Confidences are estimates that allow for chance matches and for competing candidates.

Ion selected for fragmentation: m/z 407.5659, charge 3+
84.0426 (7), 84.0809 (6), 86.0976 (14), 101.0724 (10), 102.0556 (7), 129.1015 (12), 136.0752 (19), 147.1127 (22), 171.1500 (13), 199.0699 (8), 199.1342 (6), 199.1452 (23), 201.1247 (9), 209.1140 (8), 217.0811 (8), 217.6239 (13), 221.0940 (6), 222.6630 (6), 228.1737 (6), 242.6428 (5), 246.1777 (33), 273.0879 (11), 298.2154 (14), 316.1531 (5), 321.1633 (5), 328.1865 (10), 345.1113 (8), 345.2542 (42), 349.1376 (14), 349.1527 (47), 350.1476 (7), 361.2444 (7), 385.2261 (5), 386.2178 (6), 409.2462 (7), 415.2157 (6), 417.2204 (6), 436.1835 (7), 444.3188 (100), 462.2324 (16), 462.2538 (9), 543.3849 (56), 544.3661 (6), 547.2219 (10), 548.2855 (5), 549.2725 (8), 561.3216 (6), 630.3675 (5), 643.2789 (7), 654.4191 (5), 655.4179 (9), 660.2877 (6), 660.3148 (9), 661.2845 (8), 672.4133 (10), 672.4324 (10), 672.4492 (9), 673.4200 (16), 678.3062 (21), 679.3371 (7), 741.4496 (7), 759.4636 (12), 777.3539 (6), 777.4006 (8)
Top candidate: YGQISEVVVVK
Reliability: near certain, 99%
Modifications: none
Calculated monoisotopic mass: 1219.6812 Da
Precursor error: -4.4 ppm
Explained intensity: 69%
Backbone bonds with an ion: 9 of 10
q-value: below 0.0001
From protein: Cold-inducible RNA-binding protein (CIRBP, Q14011)
Position in protein: 29-39
Peak annotations: 444.3188 -> y4 | 543.3849 -> y5 | 349.1527 -> b3 | 345.2542 -> y3 | 246.1777 -> y2 | 199.1452 -> int VV | 147.1127 -> y1 | 678.3062 -> b6 | 136.0752 -> imm(Y) | 462.2324 -> b4 | 86.0976 -> imm(L/I) | 298.2154 -> int VVV | 171.1500 -> int VV-CO | 759.4636 -> y7 | 129.1015 -> y1-H2O | 101.0724 -> imm(Q) | 328.1865 -> int EVV | 672.4324 -> y6 | 201.1247 -> int IS | 661.2845 -> b6-NH3 | 217.0811 -> int SE | 199.0699 -> int SE-H2O | 549.2725 -> b5 | 741.4496 -> y7-H2O | 102.0556 -> imm(E) | 222.6630 -> y4 2+ | 84.0809 -> imm(K-NH3) | 660.2877 -> b6-H2O | 221.0940 -> b2 | 654.4191 -> y6-H2O | 316.1531 -> int SEV

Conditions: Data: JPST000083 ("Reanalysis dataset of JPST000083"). The origin of the sample is Homo sapiens. Proteolysis was carried out with trypsin. Spectrometer: TripleTOF 5600.